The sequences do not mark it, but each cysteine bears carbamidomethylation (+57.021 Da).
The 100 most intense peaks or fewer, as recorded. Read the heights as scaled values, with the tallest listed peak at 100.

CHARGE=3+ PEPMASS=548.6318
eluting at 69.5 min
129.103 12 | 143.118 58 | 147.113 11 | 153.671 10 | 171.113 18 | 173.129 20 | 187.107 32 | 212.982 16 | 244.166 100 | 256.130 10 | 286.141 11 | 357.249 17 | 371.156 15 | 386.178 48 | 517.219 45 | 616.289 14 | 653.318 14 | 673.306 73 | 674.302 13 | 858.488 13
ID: GRGDMVGLDSSVILPK
Certainty: near certain, 99%
Modified residues: none | Chemical formula: C70H122N20O23S | Precursor mass error: +1.4 ppm | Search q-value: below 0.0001 | Order not fixed by the main ion series: G1-D4, D9-I13
Annotation:
| m/z | ion |
|---|---|
| 244.17 | y2 |
| 673.31 | b7 |
| 143.12 | internal GL-CO |
| 386.18 | b4 |
| 517.22 | b5 |
| 187.11 | internal SV |
| 171.11 | internal GL |
| 357.25 | y3 |
| 616.29 | b6 |
| 858.49 | y8 |
| 129.10 | y1-H2O |
| 286.14 | internal GLD |
| 147.11 | y1 |

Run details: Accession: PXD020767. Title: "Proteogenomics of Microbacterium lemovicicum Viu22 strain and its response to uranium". Taxon: Microbacterium sp. LEw-1055. Sample details: strain: Viu22. Protein cleavage by trypsin. The instrument in this experiment was Q Exactive HF.